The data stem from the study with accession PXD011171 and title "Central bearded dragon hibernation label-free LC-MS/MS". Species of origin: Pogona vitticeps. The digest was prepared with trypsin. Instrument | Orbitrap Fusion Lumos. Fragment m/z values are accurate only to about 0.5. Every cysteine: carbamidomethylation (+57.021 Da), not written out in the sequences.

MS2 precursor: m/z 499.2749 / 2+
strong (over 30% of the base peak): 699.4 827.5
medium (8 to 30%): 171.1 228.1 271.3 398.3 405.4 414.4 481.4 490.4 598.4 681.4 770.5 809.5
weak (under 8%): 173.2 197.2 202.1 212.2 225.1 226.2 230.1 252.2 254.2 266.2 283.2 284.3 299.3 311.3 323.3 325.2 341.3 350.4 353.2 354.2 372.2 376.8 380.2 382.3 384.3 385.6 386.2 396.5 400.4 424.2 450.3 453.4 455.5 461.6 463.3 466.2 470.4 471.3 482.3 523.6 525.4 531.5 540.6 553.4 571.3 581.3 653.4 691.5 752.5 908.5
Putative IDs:
* GLGATVTGGHK (high, 99%)
PTMs: none | Formula: C42H72N14O14 | Monoisotopic mass: 996.5352 Da | Matched intensity: 73% | Bond coverage: 7 of 10 | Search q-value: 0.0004 | Organism: Pogona vitticeps | Order taken from the database: G1-L2, V6-T7, H10-K11
Fragment annotation: 171.1 = b2, 228.1 = b3, 266.2 = y2-H2O, 271.3 = a4, 284.3 = y2, 299.3 = b4, 323.3 = y3-H2O, 341.3 = y3, 382.3 = b5-H2O, 398.3 = y4, 400.4 = b5, 405.4 = y9-H2O^2+, 414.4 = y9^2+, 481.4 = b6-H2O, 490.4 = precursor-H2O^2+, 598.4 = y6, 681.4 = y7-H2O, 699.4 = y7, 752.5 = y8-H2O, 770.5 = y8, 809.5 = y9-H2O, 827.5 = y9